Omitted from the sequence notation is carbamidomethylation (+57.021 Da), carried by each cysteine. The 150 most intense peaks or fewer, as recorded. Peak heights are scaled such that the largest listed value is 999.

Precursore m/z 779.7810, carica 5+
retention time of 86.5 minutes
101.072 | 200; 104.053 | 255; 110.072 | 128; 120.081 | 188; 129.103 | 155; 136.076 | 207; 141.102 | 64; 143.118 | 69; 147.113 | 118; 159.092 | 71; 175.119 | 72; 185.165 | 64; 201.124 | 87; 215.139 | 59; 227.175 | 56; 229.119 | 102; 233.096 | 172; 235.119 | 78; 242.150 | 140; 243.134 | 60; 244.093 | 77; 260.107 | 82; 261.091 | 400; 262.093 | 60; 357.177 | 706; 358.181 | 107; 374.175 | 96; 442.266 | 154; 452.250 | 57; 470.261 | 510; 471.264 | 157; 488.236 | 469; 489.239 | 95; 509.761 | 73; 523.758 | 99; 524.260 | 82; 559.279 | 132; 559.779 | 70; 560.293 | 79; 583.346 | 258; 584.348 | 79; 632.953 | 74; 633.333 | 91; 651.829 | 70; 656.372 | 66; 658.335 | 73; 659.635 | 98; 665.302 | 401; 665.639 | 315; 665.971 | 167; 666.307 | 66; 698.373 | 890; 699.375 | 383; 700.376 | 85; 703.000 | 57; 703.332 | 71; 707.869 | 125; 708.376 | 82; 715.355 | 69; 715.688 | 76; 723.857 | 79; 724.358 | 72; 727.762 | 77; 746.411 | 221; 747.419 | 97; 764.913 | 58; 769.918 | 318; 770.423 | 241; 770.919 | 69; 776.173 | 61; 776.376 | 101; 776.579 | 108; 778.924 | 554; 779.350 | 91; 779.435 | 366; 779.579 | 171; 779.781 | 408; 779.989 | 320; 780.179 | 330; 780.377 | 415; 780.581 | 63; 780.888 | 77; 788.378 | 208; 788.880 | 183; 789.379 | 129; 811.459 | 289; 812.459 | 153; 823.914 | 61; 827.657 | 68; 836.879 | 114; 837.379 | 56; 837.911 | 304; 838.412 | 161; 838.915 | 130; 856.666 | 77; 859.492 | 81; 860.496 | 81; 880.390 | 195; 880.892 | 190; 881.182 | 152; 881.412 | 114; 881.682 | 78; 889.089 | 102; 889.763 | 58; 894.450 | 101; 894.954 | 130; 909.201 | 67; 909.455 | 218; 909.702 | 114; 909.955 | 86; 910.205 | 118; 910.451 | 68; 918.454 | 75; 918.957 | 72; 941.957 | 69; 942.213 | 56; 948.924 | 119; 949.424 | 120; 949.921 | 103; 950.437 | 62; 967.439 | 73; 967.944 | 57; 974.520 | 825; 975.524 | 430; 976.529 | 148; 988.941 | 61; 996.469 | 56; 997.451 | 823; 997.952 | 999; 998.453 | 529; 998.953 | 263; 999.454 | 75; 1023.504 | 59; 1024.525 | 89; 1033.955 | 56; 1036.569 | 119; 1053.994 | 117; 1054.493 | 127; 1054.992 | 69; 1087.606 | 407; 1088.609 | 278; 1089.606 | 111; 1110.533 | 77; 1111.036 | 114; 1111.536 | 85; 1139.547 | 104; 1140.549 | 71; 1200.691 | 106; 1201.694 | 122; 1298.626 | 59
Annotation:
| m/z | ion |
|---|---|
| 175.119 | y1 |
| 560.293 | y4 |
| 836.879 | y13++ |
| 880.390 | y14++ |
| 948.924 | y15++ |
| 632.953 | y15+++ |
| 997.451 | y16++ |
| 665.302 | y16+++ |
| 1053.994 | y17++ |
| 703.000 | y17+++ |
| 1110.533 | y18++ |
| 261.091 | b2 |
| 374.175 | b3 |
| 909.455 | b8 |
| 523.758 | b9++ |
| 559.279 | b10++ |
| 723.857 | b13++ |
| 788.378 | b14++ |
| 837.911 | b15++ |
| 894.450 | b16++ |
| 988.941 | y16-NH3++ |
| 233.096 | a2 |
| 776.173 | precursor-NH3^5 |
| 779.579 | precursor^5 |
| 1298.626 | precursor+++ |
| 104.053 | imm(M) |
| 110.072 | imm(H) |
| 159.092 | imm(W) |
| 262.093 | b2 13C |
| 524.260 | b9++ 13C |
| 559.779 | b10++ 13C |
| 665.639 | y16+++ 13C |
| 665.971 | y16+++ 13C2 |
| 666.307 | y16+++ 13C3 |
| 703.332 | y17+++ 13C |
| 724.358 | b13++ 13C |
| 776.376 | precursor-NH3^5 13C |
| 776.579 | precursor-NH3^5 13C2 |
| 779.781 | precursor^5 13C |
| 779.989 | precursor^5 13C2 |
| 788.880 | b14++ 13C |
| 789.379 | b14++ 13C2 |
| 837.379 | y13++ 13C |
| 838.412 | b15++ 13C |
| 838.915 | b15++ 13C2 |
| 880.892 | y14++ 13C |
| 894.954 | b16++ 13C |
| 949.424 | y15++ 13C |
| 949.921 | y15++ 13C2 |
| 997.952 | y16++ 13C |
| 998.453 | y16++ 13C2 |
| 998.953 | y16++ 13C3 |
| 1054.493 | y17++ 13C |
| 1054.992 | y17++ 13C2 |
| 1111.036 | y18++ 13C |
| 1111.536 | y18++ 13C2 |
Sequence: MEIVDHALHALTDEVIIPHSGWEREPNEDCKPR selected as M+1
Est. probability: 90%
Not ruled out: n/a
Modified residues: only the fixed ones; Theoretical neutral mass: 3892.8625 Da; Protein match: Catenin delta-1 (CTNND1, O60716); Protein positions: 487-519; Organism: Homo sapiens; Precursor neutral mass: 3893.869 Da (M+1 peak)

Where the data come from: This one is from Homo sapiens. Sample conditions: material: kidney tissue; method: LC-MS/MS, Q Exactive HF. Protease: trypsin. Dissociation method: HCD.